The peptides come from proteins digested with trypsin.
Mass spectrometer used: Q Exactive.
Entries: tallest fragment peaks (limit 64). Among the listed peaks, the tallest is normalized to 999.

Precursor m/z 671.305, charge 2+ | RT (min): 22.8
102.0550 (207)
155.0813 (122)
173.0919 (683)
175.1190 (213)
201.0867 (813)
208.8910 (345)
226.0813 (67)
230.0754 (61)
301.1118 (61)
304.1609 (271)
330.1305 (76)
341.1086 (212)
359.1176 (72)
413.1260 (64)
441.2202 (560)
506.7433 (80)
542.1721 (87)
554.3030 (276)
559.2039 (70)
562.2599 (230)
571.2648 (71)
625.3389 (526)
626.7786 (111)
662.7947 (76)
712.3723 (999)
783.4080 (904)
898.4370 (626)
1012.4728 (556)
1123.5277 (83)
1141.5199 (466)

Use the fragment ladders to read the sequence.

Taking the precursor at m/z 671.305 with its charge of 2+, we get a neutral mass of 1340.595 Da.

y ions: C-terminus first, starting mass water plus a proton (19.018):
y1 175.1190: +156.1012 = R
y2 304.1609: +129.0419 = E
y3 441.2202: +137.0593 = H
y4 554.3030: +113.0828 = L/I
y5 625.3389: +71.0359 = A
y6 712.3723: +87.0334 = S
y7 783.4080: +71.0357 = A
y8 898.4370: +115.0290 = D
y9 1012.4728: +114.0358 = N
y10 1141.5199: +129.0471 = E
Gap from the last y ion to MH+: 200.08 = a gap that fits A + E (order open)

The b ions, taken from the N-terminus, build up from a proton (1.007):
b2 201.0867: +200.0794 = a gap that fits A + E (order open)
b3 330.1305: +129.0438 = E
b5 559.2039: +229.0734 = a gap that fits D + N (order open)

That gives (200.0794 Da)ENDASALHER; these steps do not settle the rest. I and L are not distinguished.

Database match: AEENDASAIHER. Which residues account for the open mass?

The gap of 200.0794 is AE, calculated 200.080.
The whole peptide comes to 1340.596 Da, against 1340.595 measured.

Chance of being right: 99%
Peak labels: immonium E = 102.0550 | a_2 = 173.0919 | y_1 = 175.1190 | b_2 = 201.0867 | internal ND = 230.0754 | internal NDA = 301.1118 | y_2 = 304.1609 | b_3 = 330.1305 | internal END-H2O = 341.1086 | internal END = 359.1176 | y_3 = 441.2202 | y_9^2 = 506.7433 | b_5-NH3 = 542.1721 | y_4 = 554.3030 | b_5 = 559.2039 | y_10-H2O^2 = 562.2599 | y_10^2 = 571.2648 | y_5 = 625.3389 | y_11-H2O^2 = 626.7786 | precursor-NH3^2 = 662.7947 | y_6 = 712.3723 | y_7 = 783.4080 | y_8 = 898.4370 | y_9 = 1012.4728 | y_10 = 1141.5199